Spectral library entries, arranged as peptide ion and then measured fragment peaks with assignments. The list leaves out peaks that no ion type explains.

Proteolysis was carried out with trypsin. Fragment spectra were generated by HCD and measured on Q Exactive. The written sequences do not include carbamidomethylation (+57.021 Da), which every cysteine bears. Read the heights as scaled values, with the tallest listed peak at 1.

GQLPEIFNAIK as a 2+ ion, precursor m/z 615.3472
120.081 0.05 [imm. F] / 129.102 0.12 [y1-H2O] / 130.086 0.05 [y1-NH3] / 147.113 0.08 [y1] / 158.092 0.04 [a2] /
169.060 0.37 [b2-NH3] / 186.087 1.00 [b2] / 199.107 0.07 [int PE-CO] / 227.102 0.16 [int PE] / 262.118 0.03 [int FN] /
299.169 0.07 [b3] / 333.155 0.04 [int FNA] / 340.185 0.07 [int LPE] / 445.273 0.04 [y4] / 446.235 0.04 [int IFNA] /
466.263 0.16 [y8^2+] / 487.255 0.02 [int PEIF] / 592.340 0.06 [y5] / 672.331 0.05 [int PEIFNA] / 705.429 0.09 [y6] /
785.406 0.03 [b7] / 834.461 0.05 [y7] / 914.505 0.03 [y8-NH3] / 931.524 0.23 [y8] / 1044.595 0.03 [y9]
Assignment confidence: 0.99